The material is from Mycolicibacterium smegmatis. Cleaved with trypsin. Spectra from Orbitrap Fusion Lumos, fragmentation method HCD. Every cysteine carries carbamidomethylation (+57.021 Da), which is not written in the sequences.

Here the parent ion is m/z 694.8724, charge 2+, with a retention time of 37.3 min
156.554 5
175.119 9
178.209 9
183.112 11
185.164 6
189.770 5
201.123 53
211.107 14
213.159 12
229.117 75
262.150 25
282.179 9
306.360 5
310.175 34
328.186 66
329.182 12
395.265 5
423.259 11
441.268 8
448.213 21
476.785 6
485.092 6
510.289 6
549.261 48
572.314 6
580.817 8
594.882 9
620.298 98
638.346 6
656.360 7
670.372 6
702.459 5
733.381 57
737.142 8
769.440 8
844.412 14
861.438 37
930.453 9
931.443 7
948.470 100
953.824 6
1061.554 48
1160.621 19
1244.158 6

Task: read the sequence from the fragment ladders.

Precursor at m/z 694.8724 and 2+, hence neutral mass 1387.730 Da.

y-ion series, C-terminus onward, starting at 19.018 (water plus a proton):
y1 175.119: +156.101 = R
y2 262.150: +87.031 = S
y ion 448.213: +186.063 = a gap that fits W, or A + D, or E + G (order open)
y ion 549.261: +101.048 = T
y ion 620.298: +71.037 = A
y ion 733.381: +113.083 = L/I
y ion 861.438: +128.057 = Q
y ion 948.470: +87.032 = S
y ion 1061.554: +113.084 = L/I
y ion 1160.621: +99.067 = V
Mass difference, last y ion to MH+: 228.12 = a gap that fits D + L/I, or E + V (order open)

The b ladder begins at 1.007 (a proton) and is read from the N-terminus:
b2 229.117: +228.110 = a gap that fits D + L/I, or E + V, or M + P (order open)
b3 328.186: +99.069 = V
b4 441.268: +113.082 = L/I
b6 656.360: +215.092 = a gap that fits N + T, or Q + S (order open)
b7 769.440: +113.080 = L/I

What the steps support is [gap 228.110]VLSQLAT[gap 186.063]SR; they leave the rest open. L = Leu or Ile.

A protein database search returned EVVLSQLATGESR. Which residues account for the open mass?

228.110: EV, 228.111 by calculation
186.063: GE, 186.064 by calculation
Total: 1387.731 Da calculated, 1387.730 Da from the precursor.

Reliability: high
Annotated peaks: 175.119 = y1 | 185.164 = internal VL-28 | 201.123 = a2 | 211.107 = b2-18 | 213.159 = internal VL | 229.117 = b2 | 262.150 = y2 | 310.175 = b3-18 | 328.186 = b3 | 329.182 = internal LSQ | 423.259 = b4-18 | 441.268 = b4 | 448.213 = y4 | 510.289 = b5-18 | 549.261 = y5 | 580.817 = y11(2+) | 620.298 = y6 | 638.346 = b6-18 | 656.360 = b6 | 733.381 = y7 | 769.440 = b7 | 844.412 = y8-17 | 861.438 = y8 | 930.453 = y9-18 | 931.443 = y9-17 | 948.470 = y9 | 1061.554 = y10 | 1160.621 = y11